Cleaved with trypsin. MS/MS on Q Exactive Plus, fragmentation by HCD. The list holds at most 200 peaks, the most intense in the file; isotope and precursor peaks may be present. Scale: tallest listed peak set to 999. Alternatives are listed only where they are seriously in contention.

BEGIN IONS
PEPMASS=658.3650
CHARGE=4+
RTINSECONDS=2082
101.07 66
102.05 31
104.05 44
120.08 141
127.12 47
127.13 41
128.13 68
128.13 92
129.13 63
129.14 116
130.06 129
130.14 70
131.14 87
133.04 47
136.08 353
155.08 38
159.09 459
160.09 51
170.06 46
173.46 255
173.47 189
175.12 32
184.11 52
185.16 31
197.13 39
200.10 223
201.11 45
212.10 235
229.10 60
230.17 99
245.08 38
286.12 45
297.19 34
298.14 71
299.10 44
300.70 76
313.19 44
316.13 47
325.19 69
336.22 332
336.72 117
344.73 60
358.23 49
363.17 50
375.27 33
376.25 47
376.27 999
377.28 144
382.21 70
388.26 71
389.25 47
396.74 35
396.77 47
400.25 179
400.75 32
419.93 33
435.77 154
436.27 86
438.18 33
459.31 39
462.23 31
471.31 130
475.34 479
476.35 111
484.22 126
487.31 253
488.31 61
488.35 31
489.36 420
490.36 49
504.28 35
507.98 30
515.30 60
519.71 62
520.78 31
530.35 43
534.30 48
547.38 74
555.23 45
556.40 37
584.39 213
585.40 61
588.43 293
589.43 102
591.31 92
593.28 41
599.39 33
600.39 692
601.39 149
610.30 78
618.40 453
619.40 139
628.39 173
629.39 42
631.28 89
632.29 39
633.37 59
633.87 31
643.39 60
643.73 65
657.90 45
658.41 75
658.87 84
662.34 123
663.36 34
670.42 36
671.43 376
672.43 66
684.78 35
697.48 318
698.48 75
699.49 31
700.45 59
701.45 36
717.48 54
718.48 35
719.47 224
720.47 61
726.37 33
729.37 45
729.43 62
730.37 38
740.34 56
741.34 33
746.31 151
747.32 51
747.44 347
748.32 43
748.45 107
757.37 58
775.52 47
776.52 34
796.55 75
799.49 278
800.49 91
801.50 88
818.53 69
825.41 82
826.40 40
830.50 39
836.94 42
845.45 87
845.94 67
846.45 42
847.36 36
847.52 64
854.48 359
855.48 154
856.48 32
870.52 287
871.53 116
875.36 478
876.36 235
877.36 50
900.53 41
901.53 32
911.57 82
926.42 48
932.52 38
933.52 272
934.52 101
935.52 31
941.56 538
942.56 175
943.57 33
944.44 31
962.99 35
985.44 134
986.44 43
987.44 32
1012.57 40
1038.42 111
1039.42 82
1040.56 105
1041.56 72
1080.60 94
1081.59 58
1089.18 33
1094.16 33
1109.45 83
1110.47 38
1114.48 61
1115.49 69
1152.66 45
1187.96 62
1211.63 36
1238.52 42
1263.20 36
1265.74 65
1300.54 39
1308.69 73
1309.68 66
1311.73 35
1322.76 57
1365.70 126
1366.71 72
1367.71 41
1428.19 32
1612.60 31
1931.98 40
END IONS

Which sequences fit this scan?
[TMT6plex]-SGILAQAAPNIGPMFWEEIK[TMT6plex]
Probability correct: 99%

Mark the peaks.
101.07 is imm. Q; 102.05 is imm. E; 104.05 is imm. M; 120.08 is imm. F; 127.12 is reporter ion; 127.13 is reporter ion; 128.13 is reporter ion; 128.13 is reporter ion; 129.13 is reporter ion; 129.14 is reporter ion; 130.14 is reporter ion; 131.14 is reporter ion; 155.08 is int(GP); 159.09 is imm. W; 160.09 is imm. W isotope; 184.11 is int(PN-CO); 200.10 is int(AQ); 201.11 is int(PM-CO); 212.10 is int(PN); 229.10 is int(PM); 230.17 is whole tag; 286.12 is int(GPM); 300.70 is y3-H2O 2+; 313.19 is int(LAQ); 316.13 is int(WE); 325.19 is int(PNI); 376.27 is y1; 377.28 is y1 isotope; 382.21 is int(PNIG); 459.31 is a3; 487.31 is b3; 488.31 is b3 isotope; 489.36 is y2; 490.36 is y2 isotope; 600.39 is b4; 601.39 is b4 isotope; 610.30 is int(PNIGPM); 618.40 is y3; 619.40 is y3 isotope; 671.43 is b5; 672.43 is b5 isotope; 729.43 is y4-H2O; 747.44 is y4; 748.45 is y4 isotope; 799.49 is b6; 800.49 is b6 isotope; 836.94 is y12-NH3 2+; 845.45 is y12 2+; 845.94 is y12 2+ isotope; 846.45 is y12 2+ 2nd isotope; 870.52 is b7; 871.53 is b7 isotope; 933.52 is y5; 934.52 is y5 isotope; 935.52 is y5 2nd isotope; 941.56 is b8; 942.56 is b8 isotope; 943.57 is b8 2nd isotope; 1080.60 is y6; 1081.59 is y6 isotope; 1152.66 is b10; 1211.63 is y7; 1265.74 is b11; 1308.69 is y8; 1309.68 is y8 isotope; 1322.76 is b12; 1365.70 is y9; 1366.71 is y9 isotope; 1367.71 is y9 2nd isotope

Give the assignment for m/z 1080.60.
The signal at m/z 1080.60 corresponds to y6, namely the last 6 residues (FWEEIK), charge 1+.

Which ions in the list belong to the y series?
y1, y2, y3, y4, y5, y6, y7, y8, y9 and y12.

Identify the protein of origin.
Cellobiose dehydrogenase-like protein (CTHT_0022390, G0S434, Chaetomium thermophilum), residues 591 to 610.